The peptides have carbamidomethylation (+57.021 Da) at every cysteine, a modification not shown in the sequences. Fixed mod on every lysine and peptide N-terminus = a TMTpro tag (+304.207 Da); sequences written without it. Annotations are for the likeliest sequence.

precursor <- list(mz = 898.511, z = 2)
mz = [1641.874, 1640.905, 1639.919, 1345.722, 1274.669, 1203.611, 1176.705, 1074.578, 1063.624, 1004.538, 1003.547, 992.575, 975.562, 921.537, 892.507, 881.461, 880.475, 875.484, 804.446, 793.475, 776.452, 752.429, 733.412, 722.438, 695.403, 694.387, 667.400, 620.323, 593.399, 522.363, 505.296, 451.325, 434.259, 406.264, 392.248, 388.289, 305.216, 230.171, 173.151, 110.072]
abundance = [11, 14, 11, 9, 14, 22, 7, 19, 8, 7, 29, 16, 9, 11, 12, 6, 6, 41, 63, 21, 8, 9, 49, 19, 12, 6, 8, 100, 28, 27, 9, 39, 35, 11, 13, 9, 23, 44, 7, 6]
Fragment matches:
y1	451.325
y2	522.363
y3	593.399
y4	722.438
y5	793.475
y6	921.537
y7	992.575
y8	1063.624
y9	1176.705
b1	434.259
b2	505.296
b3	620.323
b4	733.412
b5	804.446
b6	875.484
b7	1003.547
b8	1074.578
b9	1203.611
b10	1274.669
y5-17	776.452
y7-17	975.562
y11-17	1345.722
a1	406.264
tag ion	305.216
Top hit: EADLAAQAEAAK - 0.99
Chemical formula: C65[13C]14H132N16[15N]4O26 | Intensity explained: 77% | Bonds covered: 11 of 11 | Residues whose order the peaks leave open: none

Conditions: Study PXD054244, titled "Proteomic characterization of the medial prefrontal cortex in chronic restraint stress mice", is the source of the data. Species of origin: Mus musculus. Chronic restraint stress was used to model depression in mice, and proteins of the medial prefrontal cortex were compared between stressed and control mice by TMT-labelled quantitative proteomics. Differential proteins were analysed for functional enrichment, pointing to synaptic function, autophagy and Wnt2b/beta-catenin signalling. Recorded for this sample: material: medial prefrontal cortex. The peptides result from digestion with trypsin. MS instrument: Orbitrap Fusion Lumos.